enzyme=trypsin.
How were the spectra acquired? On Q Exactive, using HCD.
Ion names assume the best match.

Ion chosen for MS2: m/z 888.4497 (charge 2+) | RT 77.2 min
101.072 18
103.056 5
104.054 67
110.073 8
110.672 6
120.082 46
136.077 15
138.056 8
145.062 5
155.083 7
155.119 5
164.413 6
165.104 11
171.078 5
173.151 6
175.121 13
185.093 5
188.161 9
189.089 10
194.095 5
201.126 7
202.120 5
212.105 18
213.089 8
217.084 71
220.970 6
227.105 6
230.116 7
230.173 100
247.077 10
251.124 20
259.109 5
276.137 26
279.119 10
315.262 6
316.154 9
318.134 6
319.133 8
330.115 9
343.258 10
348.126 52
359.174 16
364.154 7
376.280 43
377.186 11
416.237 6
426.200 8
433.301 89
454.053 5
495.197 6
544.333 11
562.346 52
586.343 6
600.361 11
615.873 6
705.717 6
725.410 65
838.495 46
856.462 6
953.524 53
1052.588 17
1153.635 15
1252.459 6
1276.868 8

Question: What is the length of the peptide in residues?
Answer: 13 residues.

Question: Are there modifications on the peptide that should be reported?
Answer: Yes. Modification list: a TMT 6/10/11-plex tag on K13.

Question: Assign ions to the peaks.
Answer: 376.280 y1+, 433.301 y2+, 562.346 y3+, 725.410 y4+, 838.495 y5+, 953.524 y6+, 1052.588 y7+, 1153.635 y8+, 217.084 b2+, 348.126 b3+, 495.197 b4+, 544.333 y3-H2O+, 330.115 b3-H2O+, 189.089 a2+, 201.126 internal TV, 202.120 internal QT-CO, 212.105 internal QT-H2O, 230.116 internal QT, 247.077 internal DM, 251.124 internal MF-CO, 276.137 internal FQ, 279.119 internal MF, 316.154 internal TVD, 359.174 internal FQT-H2O, 377.186 internal FQT, 101.072 Imm-Q, 104.054 Imm-M, 120.082 Imm-F, 136.077 Imm-Y, 230.173 whole tag

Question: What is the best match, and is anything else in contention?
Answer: TDMFQTVDLYEGK(tmt) 99%

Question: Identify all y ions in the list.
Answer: y1, y2, y3, y4, y5, y6, y7 and y8.

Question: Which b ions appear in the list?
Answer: b2, b3 and b4.